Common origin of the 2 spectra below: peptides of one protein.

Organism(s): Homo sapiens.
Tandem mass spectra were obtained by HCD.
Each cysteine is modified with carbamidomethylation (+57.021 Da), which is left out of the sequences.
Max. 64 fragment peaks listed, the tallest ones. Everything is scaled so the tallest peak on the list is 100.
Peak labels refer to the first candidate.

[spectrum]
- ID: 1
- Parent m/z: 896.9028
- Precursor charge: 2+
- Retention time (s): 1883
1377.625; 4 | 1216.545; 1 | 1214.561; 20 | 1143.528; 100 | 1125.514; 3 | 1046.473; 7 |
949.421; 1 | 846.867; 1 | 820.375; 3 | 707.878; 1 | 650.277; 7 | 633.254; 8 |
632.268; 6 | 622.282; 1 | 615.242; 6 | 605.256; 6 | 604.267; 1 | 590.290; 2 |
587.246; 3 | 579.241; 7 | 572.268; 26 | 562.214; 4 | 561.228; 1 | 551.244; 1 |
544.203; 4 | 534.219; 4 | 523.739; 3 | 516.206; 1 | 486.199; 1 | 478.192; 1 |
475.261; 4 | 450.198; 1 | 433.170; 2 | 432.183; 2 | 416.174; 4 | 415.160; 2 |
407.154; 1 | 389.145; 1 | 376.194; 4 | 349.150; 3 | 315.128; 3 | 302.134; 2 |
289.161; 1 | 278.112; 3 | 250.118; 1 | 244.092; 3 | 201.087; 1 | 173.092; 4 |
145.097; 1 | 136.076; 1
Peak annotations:
ion	m/z
y2 +NR	289.161
y3 +S	376.194
y4 +V	475.261
y5 +D	590.290
y7 +TE	820.375
y8 +E	949.421
y9 +P	1046.473
y9²⁺	523.739
y10 +P	1143.528
y10²⁺	572.268
y11 +A	1214.561
y12 +Y	1377.625
b2 +TA	173.092
b3 +E	302.134
b4 +N	416.174
b5 +Y	579.241
b6 +A	650.277
y10-H2O	1125.514
b5-H2O	561.228
b5-NH3	562.214
b6-H2O	632.268
b6-NH3	633.254
a2	145.097
a5	551.244
a6	622.282
internal-AE	201.087
internal-EN	244.092
internal-NY-CO	250.118
internal-NY	278.112
internal-AEN	315.128
internal-NYA	349.150
internal-ENY-H2O	389.145
internal-ENY	407.154
internal-AENY	478.192
imm Y	136.076
Leading candidate: TAENYAPPETEDVSNR (prob. 99%)

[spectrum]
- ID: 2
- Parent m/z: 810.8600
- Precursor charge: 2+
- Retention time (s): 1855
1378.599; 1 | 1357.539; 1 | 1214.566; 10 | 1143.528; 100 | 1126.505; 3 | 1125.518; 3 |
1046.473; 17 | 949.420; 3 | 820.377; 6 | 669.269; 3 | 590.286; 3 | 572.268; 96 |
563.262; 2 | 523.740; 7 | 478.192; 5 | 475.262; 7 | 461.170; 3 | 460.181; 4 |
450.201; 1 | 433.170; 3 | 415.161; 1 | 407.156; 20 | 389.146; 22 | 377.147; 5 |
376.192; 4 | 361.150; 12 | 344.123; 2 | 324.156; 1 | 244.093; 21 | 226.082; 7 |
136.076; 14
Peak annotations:
ion	m/z
y3 +SNR	376.192
y4 +V	475.262
y5 +D	590.286
y7 +TE	820.377
y8 +E	949.420
y9 +P	1046.473
y9²⁺	523.740
y10 +P	1143.528
y10²⁺	572.268
y11 +A	1214.566
b2 +EN	244.093
b3 +Y	407.156
b4 +A	478.192
y10-H2O	1125.518
y10-NH3	1126.505
y10-H2O²⁺	563.262
b2-H2O	226.082
b3-H2O	389.146
b4-H2O	460.181
b4-NH3	461.170
a4	450.201
internal-PPE	324.156
internal-PPETED	669.269
imm Y	136.076
Leading candidate: ENYAPPETEDVSNR (prob. 99%)

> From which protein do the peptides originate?
Sperm acrosome membrane-associated protein 1 (SPACA1, Q9HBV2).

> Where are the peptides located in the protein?
TAENYAPPETEDVSNR (58-73), ENYAPPETEDVSNR (60-73).

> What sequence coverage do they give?
The covered part amounts to 16 of 294 residues (5%).